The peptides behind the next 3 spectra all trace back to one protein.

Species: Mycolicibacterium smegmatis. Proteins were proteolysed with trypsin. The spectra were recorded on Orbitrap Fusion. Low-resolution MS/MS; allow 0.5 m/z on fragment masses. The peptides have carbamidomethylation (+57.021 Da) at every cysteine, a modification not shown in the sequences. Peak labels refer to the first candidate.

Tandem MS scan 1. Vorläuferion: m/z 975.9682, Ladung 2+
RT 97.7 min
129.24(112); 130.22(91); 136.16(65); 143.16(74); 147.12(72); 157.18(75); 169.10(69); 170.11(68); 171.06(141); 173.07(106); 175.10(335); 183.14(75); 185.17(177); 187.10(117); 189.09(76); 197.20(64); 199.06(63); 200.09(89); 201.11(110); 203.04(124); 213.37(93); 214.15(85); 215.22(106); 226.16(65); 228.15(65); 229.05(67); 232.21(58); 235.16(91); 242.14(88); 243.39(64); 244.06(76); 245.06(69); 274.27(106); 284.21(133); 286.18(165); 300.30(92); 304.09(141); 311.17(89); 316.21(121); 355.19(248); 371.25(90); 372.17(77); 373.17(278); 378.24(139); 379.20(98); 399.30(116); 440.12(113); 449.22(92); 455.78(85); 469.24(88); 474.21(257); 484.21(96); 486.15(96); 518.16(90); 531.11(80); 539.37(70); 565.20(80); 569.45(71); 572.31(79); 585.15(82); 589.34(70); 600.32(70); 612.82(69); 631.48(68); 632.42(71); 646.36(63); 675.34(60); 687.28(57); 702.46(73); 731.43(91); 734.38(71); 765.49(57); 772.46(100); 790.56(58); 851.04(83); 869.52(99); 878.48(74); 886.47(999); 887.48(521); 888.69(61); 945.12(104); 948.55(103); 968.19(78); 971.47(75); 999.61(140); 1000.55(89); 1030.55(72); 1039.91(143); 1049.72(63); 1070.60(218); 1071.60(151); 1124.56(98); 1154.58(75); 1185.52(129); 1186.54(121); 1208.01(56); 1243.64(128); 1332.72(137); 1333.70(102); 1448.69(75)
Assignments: 157.18 (y1-H2O) | 175.10 (y1 or a2) | 203.04 (b2) | 286.18 (y2-H2O or b3-H2O) | 304.09 (y2 or b3) | 373.17 (b4-H2O) | 474.21 (y4) | 486.15 (b5-H2O) | 572.31 (y5-NH3) | 589.34 (y5) | 702.46 (y6) | 886.47 (y8) | 887.48 (y8 isotope) | 999.61 (y9) | 1000.55 (y9 isotope) | 1070.60 (y10) | 1071.60 (y10 isotope) | 1185.52 (y11) | 1186.54 (y11 isotope) | 1332.72 (y12) | 1333.70 (y12 isotope)
Rank 1: SDTSIDFDALPSIDAVER
Confidence: almost certain, 98%

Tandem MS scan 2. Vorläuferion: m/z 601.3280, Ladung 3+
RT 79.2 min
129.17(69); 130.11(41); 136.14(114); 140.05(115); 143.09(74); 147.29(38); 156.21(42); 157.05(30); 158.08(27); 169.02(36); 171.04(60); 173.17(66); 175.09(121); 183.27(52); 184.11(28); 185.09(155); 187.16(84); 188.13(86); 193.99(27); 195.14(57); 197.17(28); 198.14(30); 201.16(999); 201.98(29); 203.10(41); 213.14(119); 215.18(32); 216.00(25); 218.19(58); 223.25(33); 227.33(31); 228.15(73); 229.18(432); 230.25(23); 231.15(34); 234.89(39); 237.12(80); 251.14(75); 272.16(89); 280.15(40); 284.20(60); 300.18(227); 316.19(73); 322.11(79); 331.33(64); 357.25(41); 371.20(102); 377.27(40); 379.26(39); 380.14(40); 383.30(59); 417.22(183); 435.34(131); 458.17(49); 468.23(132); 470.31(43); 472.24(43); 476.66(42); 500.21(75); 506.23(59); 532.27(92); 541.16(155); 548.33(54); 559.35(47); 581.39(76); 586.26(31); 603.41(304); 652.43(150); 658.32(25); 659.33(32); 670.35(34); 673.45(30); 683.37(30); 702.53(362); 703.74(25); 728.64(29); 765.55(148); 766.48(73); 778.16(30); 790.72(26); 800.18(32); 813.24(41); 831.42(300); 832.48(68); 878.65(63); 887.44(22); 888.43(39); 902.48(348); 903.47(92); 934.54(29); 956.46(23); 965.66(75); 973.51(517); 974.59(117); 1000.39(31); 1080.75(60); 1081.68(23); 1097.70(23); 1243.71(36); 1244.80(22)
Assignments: 136.14 (imm Y) | 201.16 (y2-NH3) | 203.10 (a2) | 213.14 (b2-H2O) | 218.19 (y2) | 231.15 (b2) | 316.19 (a3) | 331.33 (y3) | 458.17 (b4) | 468.23 (y4) | 532.27 (y10-H2O++ or y10-NH3++) | 541.16 (y10++ or b5-H2O) | 559.35 (b5) | 581.39 (y5) | 652.43 (y6) | 765.55 (y7) | 766.48 (y7 isotope) | 878.65 (y8) | 965.66 (y9) | 1080.75 (y10) | 1081.68 (y10 isotope) | 1243.71 (y11) | 1244.80 (y11 isotope)
Rank 1: ETLNTYDSILALHLAK
Confidence: almost certain, 99%

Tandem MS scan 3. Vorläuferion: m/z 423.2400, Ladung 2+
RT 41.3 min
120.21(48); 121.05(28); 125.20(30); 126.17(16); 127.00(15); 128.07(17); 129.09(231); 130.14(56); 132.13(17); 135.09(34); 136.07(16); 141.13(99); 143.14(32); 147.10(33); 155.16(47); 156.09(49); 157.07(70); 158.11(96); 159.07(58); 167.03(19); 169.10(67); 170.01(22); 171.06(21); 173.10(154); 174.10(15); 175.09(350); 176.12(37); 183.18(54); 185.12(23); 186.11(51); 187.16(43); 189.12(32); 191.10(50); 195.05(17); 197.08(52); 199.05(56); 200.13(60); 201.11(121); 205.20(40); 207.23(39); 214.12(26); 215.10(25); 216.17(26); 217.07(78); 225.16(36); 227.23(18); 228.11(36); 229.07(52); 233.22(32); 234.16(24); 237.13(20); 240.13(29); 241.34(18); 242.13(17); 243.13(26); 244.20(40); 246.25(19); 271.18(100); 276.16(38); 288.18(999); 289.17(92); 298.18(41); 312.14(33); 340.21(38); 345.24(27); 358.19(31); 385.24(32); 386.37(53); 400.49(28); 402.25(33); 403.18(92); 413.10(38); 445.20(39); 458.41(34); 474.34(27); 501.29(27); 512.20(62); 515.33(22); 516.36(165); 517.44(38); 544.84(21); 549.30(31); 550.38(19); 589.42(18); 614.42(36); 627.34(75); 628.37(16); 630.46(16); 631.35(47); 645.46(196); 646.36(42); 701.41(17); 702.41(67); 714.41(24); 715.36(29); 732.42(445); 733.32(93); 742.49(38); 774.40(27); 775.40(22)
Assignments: 157.07 (y1-H2O) | 158.11 (y1-NH3) | 173.10 (a2) | 175.09 (y1) | 183.18 (b2-H2O) | 201.11 (b2) | 271.18 (y2-NH3) | 288.18 (y2) | 312.14 (b3-H2O) | 385.24 (y3-H2O) | 403.18 (y3) | 516.36 (y4) | 517.44 (y4 isotope) | 627.34 (y5-H2O) | 645.46 (y5) | 646.36 (y5 isotope) | 714.41 (y6-H2O) | 715.36 (y6-NH3) | 732.42 (y6) | 733.32 (y6 isotope)
Rank 1: LSELDLR
Confidence: almost certain, 99%

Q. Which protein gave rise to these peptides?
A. DUF4194 domain-containing protein (MSMEG_0369, A0QPE4).

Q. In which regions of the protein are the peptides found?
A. SDTSIDFDALPSIDAVER (2-19), LSELDLR (76-82), ETLNTYDSILALHLAK (111-126).

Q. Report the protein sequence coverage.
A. Of 240 residues, they cover 41 (17%).